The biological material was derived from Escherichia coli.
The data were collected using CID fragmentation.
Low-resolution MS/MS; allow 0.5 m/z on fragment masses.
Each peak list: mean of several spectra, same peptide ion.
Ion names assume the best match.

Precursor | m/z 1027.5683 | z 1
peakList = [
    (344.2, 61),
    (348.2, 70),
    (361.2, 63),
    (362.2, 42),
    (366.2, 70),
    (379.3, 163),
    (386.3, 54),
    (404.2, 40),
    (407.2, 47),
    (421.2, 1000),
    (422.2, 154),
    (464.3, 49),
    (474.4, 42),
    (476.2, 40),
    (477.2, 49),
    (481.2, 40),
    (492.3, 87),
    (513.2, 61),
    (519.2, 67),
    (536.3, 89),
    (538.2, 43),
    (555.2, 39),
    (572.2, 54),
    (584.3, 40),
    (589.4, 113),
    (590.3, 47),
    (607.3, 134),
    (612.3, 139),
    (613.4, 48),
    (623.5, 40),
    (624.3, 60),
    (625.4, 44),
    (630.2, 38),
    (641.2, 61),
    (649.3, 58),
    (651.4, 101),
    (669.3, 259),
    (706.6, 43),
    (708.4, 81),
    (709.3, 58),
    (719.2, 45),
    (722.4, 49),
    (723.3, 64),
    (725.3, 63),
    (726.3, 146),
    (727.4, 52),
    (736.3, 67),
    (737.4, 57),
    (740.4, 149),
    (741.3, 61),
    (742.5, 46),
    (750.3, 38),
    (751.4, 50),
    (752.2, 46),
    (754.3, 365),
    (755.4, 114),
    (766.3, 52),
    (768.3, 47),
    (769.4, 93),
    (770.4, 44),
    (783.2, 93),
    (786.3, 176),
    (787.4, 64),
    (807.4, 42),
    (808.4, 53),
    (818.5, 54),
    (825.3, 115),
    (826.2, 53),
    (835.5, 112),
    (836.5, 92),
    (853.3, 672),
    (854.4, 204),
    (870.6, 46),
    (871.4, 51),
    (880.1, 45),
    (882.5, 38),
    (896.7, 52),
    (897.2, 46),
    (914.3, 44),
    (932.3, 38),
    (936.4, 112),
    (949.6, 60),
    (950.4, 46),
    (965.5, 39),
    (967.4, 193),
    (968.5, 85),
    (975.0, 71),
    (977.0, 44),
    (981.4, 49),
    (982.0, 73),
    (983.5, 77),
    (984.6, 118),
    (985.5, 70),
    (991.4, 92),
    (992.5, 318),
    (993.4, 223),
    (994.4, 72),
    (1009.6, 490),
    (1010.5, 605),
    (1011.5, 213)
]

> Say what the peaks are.
y3: 421.2
y3 M+1: 422.2
b4: 492.3
y4: 536.3
b5-H2O: 589.4
b5-H2O M+1: 590.3
b5: 607.3
a6: 726.3
b6: 754.3
b6 M+1: 755.4
y6: 786.3
y6 M+1: 787.4
b7-H2O: 835.5
b7: 853.3
b7 M+1: 854.4
parent-H2O: 1009.6
parent-NH3: 1010.5

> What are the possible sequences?
LQHIDFVR
How sure: confident

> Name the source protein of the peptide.
Large ribosomal subunit protein bL25 (rplY, P68919), residues 86 to 93.

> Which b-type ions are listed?
b4, b5, b6 and b7.

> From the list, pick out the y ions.
y3, y4 and y6.